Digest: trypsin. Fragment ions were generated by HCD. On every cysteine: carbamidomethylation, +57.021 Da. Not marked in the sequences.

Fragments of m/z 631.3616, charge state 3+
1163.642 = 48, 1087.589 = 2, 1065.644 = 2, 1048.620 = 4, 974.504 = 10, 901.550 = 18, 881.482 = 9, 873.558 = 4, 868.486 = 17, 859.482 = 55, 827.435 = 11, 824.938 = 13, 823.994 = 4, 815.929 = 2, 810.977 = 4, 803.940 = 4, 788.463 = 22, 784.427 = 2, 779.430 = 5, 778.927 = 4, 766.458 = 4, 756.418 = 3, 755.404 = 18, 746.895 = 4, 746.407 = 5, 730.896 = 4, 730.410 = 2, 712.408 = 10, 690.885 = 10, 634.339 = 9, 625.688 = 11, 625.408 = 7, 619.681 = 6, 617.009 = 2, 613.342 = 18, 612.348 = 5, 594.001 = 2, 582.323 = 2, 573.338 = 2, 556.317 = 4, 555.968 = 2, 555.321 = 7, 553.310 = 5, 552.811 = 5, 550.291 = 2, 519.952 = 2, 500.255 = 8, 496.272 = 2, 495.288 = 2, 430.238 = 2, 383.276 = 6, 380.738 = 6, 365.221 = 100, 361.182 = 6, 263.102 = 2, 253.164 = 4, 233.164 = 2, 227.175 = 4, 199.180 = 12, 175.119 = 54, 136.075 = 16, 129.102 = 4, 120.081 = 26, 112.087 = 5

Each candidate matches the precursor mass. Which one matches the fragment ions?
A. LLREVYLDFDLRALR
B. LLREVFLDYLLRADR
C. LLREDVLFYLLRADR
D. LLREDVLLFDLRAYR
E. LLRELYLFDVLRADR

It is E, LLRELYLFDVLRADR. Count the b and y ions that match: 6 for A, 8 for B, 8 for C, 6 for D and 18 for E.

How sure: 0.99
Identified fragments: immonium R-NH3 (112.087) | immonium F (120.081) | immonium Y (136.075) | y1+ (175.119) | a2+ (199.180) | b2+ (227.175) | int FD (263.102) | y3+ (361.182) | y6++ (365.221) | b3+ (383.276) | b4-NH3+ (495.288) | y8++ (496.272) | y4-NH3+ (500.255) | y9++ (552.811) | y9++ isotope (553.310) | y13+++ (555.968) | b9++ (582.323) | y5-H2O+ (612.348) | y5-NH3+ (613.342) | b5+ (625.408) | precursor-NH3+++ (625.688) | y10++ (634.339) | y11++ (690.885) | y6-NH3+ (712.408) | y12-H2O++ (746.407) | y12-NH3++ (746.895) | y12++ (755.404) | b12++ (766.458) | b6+ (788.463) | y13-NH3++ (824.938) | y7-NH3+ (827.435) | b14++ (859.482) | a7+ (873.558) | y14-NH3++ (881.482) | b7+ (901.550) | y8-NH3+ (974.504) | b8+ (1048.620) | y9-NH3+ (1087.589) | b9+ (1163.642)